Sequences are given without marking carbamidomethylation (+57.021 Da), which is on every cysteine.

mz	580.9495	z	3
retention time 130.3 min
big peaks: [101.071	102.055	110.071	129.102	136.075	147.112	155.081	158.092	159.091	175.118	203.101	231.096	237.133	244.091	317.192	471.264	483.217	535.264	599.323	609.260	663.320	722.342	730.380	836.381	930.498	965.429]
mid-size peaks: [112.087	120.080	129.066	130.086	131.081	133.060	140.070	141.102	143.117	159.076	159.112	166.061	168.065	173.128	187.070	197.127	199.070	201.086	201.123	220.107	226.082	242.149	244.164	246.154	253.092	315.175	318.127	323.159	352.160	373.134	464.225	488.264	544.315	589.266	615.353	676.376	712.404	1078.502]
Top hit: VHDQEINELQAM[+15.9949]AAR
How sure: firm
Runners-up: -
Molecular formula: C71H117N23O26S
Calculated monoisotopic mass: 1739.8261 Da
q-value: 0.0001
Stretches of unproven order: V1-H2, Q4-E5
Fragment ions: 175.118 (y1); 246.154 (y2); 317.192 (y3); 464.225 (y4); 535.264 (y5); 663.320 (y6); 237.133 (b2); 352.160 (b3); 609.260 (b5); 722.342 (b6); 836.381 (b7); 965.429 (b8); 483.217 (b8(2+)); 1078.502 (b9); 158.092 (y1-17); 471.264 (y5-64); 599.323 (y6-64); 712.404 (y7-64); 373.134 (int. DQE); 101.071 (Imm-Q); 102.055 (Imm-E); 110.071 (Imm-H); 112.087 (Imm-R-17)

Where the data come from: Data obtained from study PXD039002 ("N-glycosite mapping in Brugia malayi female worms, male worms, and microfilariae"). In terms of species, the sample is from Brugia malayi. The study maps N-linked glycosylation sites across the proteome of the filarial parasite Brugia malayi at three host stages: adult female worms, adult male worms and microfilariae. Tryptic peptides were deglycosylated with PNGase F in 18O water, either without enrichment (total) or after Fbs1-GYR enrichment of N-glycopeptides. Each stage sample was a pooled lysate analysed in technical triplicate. Sample details: material: whole worms; time: adult male; treatment: PNGase F deglycosylation in 18O water; extract: total tryptic peptides (no enrichment). Protease: trypsin. Mass spectrometer used: Q Exactive.